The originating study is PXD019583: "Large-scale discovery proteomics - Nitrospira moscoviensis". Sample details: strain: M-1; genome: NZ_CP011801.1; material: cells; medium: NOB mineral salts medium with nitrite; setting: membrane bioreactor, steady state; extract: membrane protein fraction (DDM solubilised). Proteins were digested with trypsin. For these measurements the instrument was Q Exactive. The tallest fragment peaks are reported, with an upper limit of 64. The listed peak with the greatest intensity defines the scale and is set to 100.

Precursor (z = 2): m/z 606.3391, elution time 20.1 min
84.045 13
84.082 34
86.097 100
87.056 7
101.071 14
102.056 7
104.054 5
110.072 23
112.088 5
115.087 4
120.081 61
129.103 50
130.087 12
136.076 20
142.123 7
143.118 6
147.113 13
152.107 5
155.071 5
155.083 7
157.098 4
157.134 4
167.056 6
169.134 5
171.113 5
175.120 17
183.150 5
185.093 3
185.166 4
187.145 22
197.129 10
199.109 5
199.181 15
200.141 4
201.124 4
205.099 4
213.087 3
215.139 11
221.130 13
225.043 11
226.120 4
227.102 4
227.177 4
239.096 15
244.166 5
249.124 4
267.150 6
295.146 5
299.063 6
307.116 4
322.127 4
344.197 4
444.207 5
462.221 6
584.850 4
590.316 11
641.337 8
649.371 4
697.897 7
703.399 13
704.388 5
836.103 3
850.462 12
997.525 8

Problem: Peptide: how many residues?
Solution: The peptide has 10 residues.

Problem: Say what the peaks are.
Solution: 147.113 (y1 +K) | 462.221 (y4 +EGE) | 590.316 (y5 +K) | 703.399 (y6 +I) | 850.462 (y7 +F) | 997.525 (y8 +F) | 215.139 (b2 +LT) | 129.103 (y1-18) | 130.087 (y1-17) | 444.207 (y4-18) | 197.129 (b2-18) | 344.197 (b3-18) | 187.145 (a2) | 221.130 (internal-TF-28) | 249.124 (internal-TF) | 267.150 (internal-FF-28) | 295.146 (internal-FF) | 84.045 (immonium E-18) | 84.082 (immonium K-17) | 86.097 (immonium L/I) | 102.056 (immonium E) | 120.081 (immonium F)

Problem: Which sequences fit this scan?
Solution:
- LTFFIKEGEK | 99%

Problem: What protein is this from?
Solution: Outer membrane protein assembly factor BamA (NITMOv2_3540, A0A0K2GH52), residues 184 to 193.

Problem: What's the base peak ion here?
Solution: The ion immonium L/I gives the peak at m/z 86.097; it corresponds to the immonium ion of leucine or isoleucine.